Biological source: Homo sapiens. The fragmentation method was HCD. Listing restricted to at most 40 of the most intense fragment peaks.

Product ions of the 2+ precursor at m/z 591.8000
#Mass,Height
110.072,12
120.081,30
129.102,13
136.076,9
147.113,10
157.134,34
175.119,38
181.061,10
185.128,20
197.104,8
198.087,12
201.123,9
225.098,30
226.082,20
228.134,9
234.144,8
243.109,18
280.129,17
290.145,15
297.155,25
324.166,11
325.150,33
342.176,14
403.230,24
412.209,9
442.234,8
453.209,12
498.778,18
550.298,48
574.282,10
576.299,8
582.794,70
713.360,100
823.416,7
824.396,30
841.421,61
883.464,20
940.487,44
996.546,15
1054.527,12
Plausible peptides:
  QNVQYFLDR | 0.99
Molecular formula: C53H79N15O16 | Bond coverage: 8 of 8 | Protein match: [Pyruvate dehydrogenase (acetyl-transferring)] kinase isozyme 1, mitochondrial (PDK1, Q15118) | Protein positions: 175-183 | Taxon: Homo sapiens | Neutral mass: 1181.585 Da | Order not shown by the fragments: none
Identified fragments: {"y1": 175.119, "y2": 290.145, "y3": 403.230, "y4": 550.298, "y5": 713.360, "y6": 841.421, "y7": 940.487, "y8": 1054.527, "b2": 243.109, "b3": 342.176, "y6-H2O": 823.416, "y6-NH3": 824.396, "y6-H2O^2": 412.209, "b2-H2O": 225.098, "b2-NH3": 226.082, "b3-H2O": 324.166, "b3-NH3": 325.150, "b4-NH3": 453.209, "prec-H2O^2": 582.794, "internal VQ": 228.134, "immonium F": 120.081, "immonium Y": 136.076}